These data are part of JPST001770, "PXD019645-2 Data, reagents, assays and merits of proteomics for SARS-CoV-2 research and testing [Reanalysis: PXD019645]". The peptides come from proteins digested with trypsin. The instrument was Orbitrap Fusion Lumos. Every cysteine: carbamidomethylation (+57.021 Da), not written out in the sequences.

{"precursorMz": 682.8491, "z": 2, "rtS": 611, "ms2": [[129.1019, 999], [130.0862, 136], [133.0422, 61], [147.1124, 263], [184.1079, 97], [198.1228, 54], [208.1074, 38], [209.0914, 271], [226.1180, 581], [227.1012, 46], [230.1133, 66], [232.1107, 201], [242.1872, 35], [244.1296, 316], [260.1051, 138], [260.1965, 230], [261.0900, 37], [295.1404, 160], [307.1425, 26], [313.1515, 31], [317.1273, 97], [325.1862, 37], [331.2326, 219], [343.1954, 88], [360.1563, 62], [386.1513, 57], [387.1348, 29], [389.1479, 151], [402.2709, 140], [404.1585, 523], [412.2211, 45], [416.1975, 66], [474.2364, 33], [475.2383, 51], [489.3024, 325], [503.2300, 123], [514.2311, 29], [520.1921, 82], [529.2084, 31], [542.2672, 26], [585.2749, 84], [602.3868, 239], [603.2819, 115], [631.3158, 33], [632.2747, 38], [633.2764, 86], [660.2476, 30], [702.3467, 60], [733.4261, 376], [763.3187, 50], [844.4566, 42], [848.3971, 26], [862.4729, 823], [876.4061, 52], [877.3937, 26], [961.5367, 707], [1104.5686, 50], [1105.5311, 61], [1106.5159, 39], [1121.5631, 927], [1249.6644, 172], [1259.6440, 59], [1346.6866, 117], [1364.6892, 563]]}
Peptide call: DKCVEMLSAALK
Conf.: 0.99
Calculated mass: 1363.6840 Da
Precursor error: -0.2 ppm
Matched intensity: 83%
Bond coverage: 11 of 11
Neutral mass: 1363.684 Da
Order not fixed by the main ion series: none
Fragment assignments:
129.1019 y1-H2O
130.0862 y1-NH3
133.0422 imm. C(cam)
147.1124 y1
226.1180 b2-H2O
227.1012 b2-NH3
230.1133 internal SAA
232.1107 internal CV-CO
242.1872 y2-H2O
244.1296 b2
260.1051 internal CV
260.1965 y2
261.0900 internal EM
331.2326 y3
343.1954 internal LSAA
360.1563 internal VEM
386.1513 b3-H2O
387.1348 b3-NH3
389.1479 internal CVE
402.2709 y4
404.1585 b3
489.3024 y5
503.2300 b4
520.1921 internal CVEM
602.3868 y6
632.2747 b5
733.4261 y7
763.3187 b6
844.4566 y8-H2O
848.3971 a7
862.4729 y8
876.4061 b7
961.5367 y9
1121.5631 y10
1249.6644 y11
1364.6892 precursor